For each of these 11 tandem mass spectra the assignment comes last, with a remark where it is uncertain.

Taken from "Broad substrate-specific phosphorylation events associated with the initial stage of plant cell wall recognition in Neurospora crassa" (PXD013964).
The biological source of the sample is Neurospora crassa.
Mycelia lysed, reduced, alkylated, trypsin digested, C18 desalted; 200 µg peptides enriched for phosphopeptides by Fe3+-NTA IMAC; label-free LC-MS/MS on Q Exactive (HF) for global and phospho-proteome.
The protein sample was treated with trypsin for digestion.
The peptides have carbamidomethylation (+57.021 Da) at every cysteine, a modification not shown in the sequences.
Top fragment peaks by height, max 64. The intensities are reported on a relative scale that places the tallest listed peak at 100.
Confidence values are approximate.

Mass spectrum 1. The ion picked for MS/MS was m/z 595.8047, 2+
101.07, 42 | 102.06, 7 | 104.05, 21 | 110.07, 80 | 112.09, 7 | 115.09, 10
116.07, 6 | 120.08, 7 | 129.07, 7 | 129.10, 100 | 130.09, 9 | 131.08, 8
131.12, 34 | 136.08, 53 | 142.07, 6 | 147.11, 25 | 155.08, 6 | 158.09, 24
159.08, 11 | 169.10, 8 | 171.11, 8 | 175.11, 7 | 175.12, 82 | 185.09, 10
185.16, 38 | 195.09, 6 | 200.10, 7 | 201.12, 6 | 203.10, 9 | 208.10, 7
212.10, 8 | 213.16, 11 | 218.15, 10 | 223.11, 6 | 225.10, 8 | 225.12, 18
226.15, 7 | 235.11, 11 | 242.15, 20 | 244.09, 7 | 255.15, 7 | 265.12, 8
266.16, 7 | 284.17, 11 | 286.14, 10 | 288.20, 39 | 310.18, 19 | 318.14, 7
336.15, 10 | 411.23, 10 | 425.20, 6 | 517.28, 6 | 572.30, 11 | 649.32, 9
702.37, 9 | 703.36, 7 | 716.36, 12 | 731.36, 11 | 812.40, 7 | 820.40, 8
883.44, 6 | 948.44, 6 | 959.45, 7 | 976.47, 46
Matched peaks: none made
Assignment: not identified

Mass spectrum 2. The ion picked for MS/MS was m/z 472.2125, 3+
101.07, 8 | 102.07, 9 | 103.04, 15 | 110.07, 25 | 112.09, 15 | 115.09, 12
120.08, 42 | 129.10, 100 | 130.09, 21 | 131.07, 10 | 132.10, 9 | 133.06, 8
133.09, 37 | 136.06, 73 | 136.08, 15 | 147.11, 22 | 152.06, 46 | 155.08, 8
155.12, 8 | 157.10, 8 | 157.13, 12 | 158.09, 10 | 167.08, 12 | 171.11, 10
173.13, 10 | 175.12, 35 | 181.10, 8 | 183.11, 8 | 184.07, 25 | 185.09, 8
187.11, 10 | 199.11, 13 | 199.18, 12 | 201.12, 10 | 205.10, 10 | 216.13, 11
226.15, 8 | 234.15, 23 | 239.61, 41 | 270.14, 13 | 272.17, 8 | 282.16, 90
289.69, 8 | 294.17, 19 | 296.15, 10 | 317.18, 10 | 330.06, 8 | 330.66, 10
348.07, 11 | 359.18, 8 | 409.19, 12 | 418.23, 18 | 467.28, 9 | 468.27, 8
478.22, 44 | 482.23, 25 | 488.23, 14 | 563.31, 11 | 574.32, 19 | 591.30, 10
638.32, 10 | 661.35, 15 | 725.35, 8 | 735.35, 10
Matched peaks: none made
Assignment: no reliable match

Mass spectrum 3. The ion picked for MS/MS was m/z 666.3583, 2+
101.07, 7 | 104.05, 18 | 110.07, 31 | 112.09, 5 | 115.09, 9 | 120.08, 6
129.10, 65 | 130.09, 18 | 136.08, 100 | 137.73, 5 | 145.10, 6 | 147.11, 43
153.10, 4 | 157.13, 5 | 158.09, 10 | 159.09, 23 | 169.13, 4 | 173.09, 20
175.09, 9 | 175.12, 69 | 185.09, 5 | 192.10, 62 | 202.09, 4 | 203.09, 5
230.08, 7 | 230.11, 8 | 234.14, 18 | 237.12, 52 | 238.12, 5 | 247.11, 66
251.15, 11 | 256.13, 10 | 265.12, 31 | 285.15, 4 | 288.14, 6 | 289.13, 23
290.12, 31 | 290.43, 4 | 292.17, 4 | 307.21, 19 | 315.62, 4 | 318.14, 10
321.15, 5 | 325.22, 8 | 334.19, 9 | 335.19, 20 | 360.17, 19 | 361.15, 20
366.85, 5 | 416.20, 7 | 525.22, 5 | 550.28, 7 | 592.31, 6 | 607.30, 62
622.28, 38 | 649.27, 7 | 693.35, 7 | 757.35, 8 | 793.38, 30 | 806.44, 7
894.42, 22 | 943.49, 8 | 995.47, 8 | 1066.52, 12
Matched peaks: none made
Assignment: not identified

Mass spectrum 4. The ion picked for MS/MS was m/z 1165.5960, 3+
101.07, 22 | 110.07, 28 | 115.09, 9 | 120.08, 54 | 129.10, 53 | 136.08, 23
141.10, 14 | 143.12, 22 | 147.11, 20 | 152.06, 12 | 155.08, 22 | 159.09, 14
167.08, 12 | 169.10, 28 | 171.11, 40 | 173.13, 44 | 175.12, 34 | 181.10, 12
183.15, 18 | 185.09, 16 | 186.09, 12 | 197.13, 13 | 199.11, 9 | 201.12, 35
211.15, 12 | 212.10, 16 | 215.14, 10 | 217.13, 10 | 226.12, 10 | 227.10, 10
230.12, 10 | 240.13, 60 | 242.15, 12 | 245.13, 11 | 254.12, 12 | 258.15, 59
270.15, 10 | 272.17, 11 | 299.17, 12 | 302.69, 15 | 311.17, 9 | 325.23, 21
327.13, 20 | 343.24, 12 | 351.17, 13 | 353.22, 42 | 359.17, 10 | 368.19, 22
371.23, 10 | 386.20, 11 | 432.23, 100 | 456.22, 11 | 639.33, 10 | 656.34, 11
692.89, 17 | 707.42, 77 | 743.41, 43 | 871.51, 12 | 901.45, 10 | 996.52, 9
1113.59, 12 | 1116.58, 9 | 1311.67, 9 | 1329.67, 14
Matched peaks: none made
Assignment: unknown

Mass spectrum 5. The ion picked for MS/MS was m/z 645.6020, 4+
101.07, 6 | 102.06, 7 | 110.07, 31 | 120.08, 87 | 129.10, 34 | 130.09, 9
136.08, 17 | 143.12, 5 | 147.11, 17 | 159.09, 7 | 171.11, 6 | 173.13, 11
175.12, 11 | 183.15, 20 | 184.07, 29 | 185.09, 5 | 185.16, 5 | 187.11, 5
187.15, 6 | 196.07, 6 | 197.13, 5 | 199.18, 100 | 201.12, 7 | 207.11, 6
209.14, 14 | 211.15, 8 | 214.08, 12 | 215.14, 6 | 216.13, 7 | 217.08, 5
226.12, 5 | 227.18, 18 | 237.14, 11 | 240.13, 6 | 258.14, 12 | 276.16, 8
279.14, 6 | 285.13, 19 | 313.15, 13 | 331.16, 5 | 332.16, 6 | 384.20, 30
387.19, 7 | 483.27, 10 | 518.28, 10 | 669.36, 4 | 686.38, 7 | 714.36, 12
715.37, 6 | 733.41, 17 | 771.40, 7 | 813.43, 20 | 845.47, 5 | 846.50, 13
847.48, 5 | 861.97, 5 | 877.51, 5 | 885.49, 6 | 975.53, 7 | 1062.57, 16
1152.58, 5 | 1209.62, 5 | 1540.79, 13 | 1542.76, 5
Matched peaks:
- y1, 175.12
- y7, 813.43
- E immonium, 102.06
- H immonium, 110.07
Assignment: KLEENDVLTPTAVVRTTTIDHAR
ID confidence: unlikely, 30%
Lower-ranked matches: SSGVKAEQIKAAVEAVEANPVPQEK [unlikely, 10%]; something unlisted [possible, 60%]
More than one peptide fits the precursor and some of the fragments.

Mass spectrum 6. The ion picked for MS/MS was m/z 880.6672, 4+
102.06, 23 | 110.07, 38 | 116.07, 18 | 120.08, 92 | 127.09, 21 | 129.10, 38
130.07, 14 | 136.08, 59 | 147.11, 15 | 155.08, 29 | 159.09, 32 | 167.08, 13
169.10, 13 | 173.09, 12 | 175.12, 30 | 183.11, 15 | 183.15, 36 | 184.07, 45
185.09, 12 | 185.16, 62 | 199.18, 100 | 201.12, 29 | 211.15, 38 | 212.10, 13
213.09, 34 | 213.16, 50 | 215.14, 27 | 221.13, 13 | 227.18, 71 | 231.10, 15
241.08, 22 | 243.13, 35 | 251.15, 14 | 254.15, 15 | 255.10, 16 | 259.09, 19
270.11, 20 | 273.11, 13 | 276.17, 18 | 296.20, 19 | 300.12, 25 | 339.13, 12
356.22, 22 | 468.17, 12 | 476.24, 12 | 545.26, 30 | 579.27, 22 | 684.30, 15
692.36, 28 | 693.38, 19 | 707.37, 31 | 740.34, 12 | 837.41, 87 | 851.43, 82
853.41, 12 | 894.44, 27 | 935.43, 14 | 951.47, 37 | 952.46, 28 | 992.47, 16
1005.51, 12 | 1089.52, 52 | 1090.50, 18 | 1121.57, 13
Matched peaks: none made
Assignment: not identified

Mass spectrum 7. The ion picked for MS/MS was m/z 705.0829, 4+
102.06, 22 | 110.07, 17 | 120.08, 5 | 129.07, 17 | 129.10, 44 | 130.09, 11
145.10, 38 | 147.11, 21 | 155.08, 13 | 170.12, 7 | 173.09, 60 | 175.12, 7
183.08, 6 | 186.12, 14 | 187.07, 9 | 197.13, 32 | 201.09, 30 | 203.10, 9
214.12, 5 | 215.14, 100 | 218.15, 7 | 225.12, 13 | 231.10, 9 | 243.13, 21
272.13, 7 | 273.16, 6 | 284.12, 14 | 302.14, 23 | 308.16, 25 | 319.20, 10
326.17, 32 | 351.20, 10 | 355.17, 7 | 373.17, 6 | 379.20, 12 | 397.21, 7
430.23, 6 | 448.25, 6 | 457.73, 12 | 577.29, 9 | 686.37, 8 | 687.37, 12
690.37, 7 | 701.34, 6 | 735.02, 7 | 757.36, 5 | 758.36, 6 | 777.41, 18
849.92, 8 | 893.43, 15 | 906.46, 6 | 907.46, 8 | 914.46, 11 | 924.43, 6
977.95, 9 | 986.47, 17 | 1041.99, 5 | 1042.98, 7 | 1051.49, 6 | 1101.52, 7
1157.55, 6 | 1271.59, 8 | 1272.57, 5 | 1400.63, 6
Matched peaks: none made
Assignment: unassigned

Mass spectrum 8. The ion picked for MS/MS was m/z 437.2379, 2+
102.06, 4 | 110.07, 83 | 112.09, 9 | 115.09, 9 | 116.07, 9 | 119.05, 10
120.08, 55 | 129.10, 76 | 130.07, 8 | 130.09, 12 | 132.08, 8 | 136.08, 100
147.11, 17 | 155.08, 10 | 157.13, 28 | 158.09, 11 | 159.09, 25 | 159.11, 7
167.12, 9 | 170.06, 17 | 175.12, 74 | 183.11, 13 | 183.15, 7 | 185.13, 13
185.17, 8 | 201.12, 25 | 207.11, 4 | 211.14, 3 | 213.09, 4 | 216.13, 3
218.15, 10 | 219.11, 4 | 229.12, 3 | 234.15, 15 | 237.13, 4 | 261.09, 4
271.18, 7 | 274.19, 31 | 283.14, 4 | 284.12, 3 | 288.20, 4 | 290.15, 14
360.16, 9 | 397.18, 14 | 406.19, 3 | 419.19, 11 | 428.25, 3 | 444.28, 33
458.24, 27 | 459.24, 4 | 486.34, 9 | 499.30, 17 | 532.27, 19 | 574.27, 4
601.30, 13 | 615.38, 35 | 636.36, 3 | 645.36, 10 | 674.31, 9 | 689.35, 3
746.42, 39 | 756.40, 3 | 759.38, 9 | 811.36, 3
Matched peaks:
- y1, 175.12
- y2, 290.15
- y3, 419.19
- y4, 532.27
- y5, 645.36
- b2, 229.12
- y1-NH3, 158.09
- a1, 102.06
- a2, 201.12
- R-NH3 immonium, 112.09
Assignment: EVILEDR
ID confidence: likely, 75%
Lower-ranked matches: something unlisted [unlikely, 25%]

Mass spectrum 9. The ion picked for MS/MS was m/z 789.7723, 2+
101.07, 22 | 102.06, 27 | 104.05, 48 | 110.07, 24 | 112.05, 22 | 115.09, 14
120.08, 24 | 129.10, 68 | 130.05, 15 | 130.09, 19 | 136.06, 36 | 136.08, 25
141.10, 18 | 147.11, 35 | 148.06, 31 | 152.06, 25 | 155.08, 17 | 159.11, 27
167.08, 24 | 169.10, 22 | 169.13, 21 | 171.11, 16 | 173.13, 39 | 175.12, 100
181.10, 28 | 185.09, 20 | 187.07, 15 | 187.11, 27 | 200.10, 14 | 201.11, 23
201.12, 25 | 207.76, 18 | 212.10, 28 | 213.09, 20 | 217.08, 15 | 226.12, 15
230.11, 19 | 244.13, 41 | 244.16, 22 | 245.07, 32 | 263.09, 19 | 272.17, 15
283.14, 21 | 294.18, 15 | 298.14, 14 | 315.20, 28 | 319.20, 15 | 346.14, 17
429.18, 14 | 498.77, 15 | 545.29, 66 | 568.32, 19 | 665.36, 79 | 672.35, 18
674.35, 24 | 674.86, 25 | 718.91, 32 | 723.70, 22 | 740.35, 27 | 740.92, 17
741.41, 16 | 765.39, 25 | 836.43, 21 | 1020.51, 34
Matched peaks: none made
Assignment: unassigned

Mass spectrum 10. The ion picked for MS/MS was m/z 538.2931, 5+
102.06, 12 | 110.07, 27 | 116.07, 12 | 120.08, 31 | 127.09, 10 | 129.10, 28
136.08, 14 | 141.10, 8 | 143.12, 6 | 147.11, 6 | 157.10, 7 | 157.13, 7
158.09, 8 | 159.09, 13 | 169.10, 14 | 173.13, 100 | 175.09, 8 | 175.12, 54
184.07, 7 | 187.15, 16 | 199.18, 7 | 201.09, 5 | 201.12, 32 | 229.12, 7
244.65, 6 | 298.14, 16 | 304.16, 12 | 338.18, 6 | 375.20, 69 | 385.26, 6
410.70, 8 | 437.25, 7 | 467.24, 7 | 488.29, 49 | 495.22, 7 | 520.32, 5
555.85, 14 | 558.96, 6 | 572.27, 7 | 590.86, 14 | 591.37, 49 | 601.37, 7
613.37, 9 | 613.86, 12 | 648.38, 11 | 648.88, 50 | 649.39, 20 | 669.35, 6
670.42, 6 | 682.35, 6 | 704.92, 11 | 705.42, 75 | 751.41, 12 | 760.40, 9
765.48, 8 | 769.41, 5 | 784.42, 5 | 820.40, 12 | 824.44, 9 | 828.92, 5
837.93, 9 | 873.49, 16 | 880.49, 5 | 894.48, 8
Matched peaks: none made
Assignment: unknown

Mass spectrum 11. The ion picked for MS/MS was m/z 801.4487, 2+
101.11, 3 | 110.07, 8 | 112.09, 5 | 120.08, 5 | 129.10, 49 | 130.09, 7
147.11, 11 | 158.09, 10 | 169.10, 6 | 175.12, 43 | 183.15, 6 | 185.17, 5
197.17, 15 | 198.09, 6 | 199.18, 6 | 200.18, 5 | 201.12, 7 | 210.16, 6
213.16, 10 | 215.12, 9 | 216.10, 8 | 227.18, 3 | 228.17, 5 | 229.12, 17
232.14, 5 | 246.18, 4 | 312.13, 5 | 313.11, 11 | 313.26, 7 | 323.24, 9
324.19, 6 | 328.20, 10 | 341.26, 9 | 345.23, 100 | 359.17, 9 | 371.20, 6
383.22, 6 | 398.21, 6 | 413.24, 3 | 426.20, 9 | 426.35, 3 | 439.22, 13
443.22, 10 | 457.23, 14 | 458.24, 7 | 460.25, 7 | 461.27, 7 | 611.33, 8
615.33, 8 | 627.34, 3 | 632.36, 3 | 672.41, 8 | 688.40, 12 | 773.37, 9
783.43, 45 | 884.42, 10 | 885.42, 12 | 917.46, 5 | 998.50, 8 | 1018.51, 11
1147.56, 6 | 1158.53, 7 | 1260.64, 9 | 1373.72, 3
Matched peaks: none made
Assignment: no reliable match